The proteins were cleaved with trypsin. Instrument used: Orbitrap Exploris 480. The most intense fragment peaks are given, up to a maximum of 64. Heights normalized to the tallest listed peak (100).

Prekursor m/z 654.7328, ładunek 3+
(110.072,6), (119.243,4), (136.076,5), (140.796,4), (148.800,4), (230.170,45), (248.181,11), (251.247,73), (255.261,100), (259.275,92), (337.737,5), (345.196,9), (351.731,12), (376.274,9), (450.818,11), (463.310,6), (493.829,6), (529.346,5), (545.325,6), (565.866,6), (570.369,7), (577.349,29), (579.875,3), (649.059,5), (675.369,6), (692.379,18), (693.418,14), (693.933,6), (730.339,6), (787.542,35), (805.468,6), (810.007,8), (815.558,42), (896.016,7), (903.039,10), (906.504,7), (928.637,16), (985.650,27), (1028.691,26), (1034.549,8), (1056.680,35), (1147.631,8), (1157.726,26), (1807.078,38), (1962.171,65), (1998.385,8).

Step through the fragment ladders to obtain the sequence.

With a charge of 3+, the precursor at m/z 654.7328 amounts to 1961.177 Da as a neutral molecule.

y ions read from the C-terminal end; the starting point is water plus a proton (19.018):
y1 376.274: +357.256 = K(+229.16)
y2 463.310: +87.036 = S
y3 577.349: +114.039 = N
y4 692.379: +115.030 = D
y5 805.468: +113.089 = L/I
y6 906.504: +101.036 = T
y? 1034.549: +128.045 = a gap (could be Q, or A + G, in either order)
y? 1147.631: +113.082 = L/I
Gap from the last y ion to MH+: 814.55 = a gap that this step does not resolve

From the N-terminus, the b series, with one proton (1.007) as its origin:
b1 345.196: +344.189 = D with the terminal +229.16
b? 928.637: +583.441 = a gap that this step does not resolve
b? 985.650: +57.013 = G
b? 1056.680: +71.030 = A
b? 1157.726: +101.046 = T

From b 345.196, y 1147.631 and the neutral mass: 470.36 = a gap that this step does not resolve

Result: [TMT6plex]-D[470.36 Da]LGATLDNSK[TMT6plex], incomplete where a mass is shown. L = Leu or Ile.

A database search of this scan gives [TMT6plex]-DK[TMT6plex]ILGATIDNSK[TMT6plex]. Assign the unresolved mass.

- K[TMT6plex]I: calculated 470.342, observed 470.36
Peptide mass: 1961.177 Da (calculated).

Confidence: confident
Annotation: 1962.17 is precursor; 230.17 is cleaved tag; 787.54 is a3; 1056.68 is b6; 577.35 is y3; 985.65 is b5; 1028.69 is a6; 1157.73 is b7; 692.38 is y4; 928.64 is b4; 693.42 is b9++; 351.73 is b2++; 376.27 is y1; 345.20 is b1; 1147.63 is y9; 1034.55 is y8; 570.37 is b7-H2O++; 906.50 is y6; 805.47 is y5; 463.31 is y2; 649.06 is precursor-NH3+++